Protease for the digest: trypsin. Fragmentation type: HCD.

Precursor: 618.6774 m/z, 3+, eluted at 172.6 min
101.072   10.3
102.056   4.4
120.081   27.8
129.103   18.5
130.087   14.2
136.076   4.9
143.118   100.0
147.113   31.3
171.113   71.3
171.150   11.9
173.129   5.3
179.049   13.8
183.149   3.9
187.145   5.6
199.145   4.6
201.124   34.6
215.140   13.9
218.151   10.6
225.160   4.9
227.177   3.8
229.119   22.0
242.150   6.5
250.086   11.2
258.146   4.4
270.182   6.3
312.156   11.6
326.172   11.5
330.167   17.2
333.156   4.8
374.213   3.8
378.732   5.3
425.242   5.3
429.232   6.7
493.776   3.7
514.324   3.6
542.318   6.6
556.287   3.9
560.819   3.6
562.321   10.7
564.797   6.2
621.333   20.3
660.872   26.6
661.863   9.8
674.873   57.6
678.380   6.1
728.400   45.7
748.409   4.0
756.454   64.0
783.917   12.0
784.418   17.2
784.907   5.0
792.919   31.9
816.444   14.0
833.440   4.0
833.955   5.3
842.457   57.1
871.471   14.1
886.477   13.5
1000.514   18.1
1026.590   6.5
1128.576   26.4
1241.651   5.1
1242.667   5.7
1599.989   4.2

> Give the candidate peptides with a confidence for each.
AVVETLLQEDPWRVAK 99%

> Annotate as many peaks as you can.
Imm-Q 101.072
Imm-E 102.056
y1-18 129.103
y1-17 130.087
a2 143.118
y1 147.113
b2 171.113
int. VV-28 171.150
int. TL-28 187.145
int. VV 199.145
y2-17 201.124
int. TL 215.140
y2 218.151
int. LL 227.177
int. VE 229.119
int. LQ 242.150
b3 270.182
int. VET-18 312.156
int. VET 330.167
y6^2 378.732
int. VVET 429.232
y9-17^2 556.287
y9^2 564.797
y10^2 621.333
y12^2 728.400
y6 756.454
y13-18^2 783.917
y13-17^2 784.418
y13^2 792.919
y14-18^2 833.440
y14-17^2 833.955
y14^2 842.457
y7 871.471
y8 1000.514
y9 1128.576
y10 1241.651

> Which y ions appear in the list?
y1, y2, y6, y7, y8, y9, y10, y12, y13 and y14.

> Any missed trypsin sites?
Total missed: 1 (after R13).

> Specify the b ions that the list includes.
b2 and b3.

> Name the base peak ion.
m/z: 143.118 | Ion: a2 | Description: the first 2 residues (AV), charge 1+, minus CO